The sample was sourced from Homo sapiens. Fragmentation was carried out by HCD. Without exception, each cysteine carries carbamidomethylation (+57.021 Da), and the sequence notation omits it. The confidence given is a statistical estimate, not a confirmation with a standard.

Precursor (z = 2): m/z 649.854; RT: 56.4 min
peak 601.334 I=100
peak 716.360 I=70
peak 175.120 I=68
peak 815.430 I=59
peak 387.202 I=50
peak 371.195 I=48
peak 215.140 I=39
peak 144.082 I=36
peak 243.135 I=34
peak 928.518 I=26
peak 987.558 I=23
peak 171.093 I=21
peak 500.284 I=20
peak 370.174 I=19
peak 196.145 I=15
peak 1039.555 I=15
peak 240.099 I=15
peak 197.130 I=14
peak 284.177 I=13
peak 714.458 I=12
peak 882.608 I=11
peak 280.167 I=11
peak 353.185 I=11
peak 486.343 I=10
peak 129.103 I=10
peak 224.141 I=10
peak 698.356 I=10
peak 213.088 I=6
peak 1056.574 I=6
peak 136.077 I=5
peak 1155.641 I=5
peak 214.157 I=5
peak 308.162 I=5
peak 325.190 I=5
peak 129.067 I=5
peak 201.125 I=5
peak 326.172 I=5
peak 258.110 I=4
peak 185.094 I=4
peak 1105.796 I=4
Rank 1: IEQIVDTLPDR (99%)
Calculated mass: 1297.6878 Da | Share of listed intensity explained: 73% | Bonds covered: 8 of 10 | From protein: Polyunsaturated fatty acid 5-lipoxygenase (ALOX5, P09917) | Location: 585-595
Annotation: [(175.120, "y1"), (185.094, "internal PD-CO"), (213.088, "internal PD"), (215.140, "a2"), (240.099, "internal EQ-H2O"), (243.135, "b2"), (258.110, "internal EQ"), (326.172, "internal LPD"), (353.185, "b3-H2O"), (370.174, "y3-NH3"), (371.195, "b3"), (387.202, "y3"), (500.284, "y4"), (601.334, "y5"), (698.356, "y6-H2O"), (716.360, "y6"), (815.430, "y7"), (928.518, "y8"), (1039.555, "y9-NH3"), (1056.574, "y9")]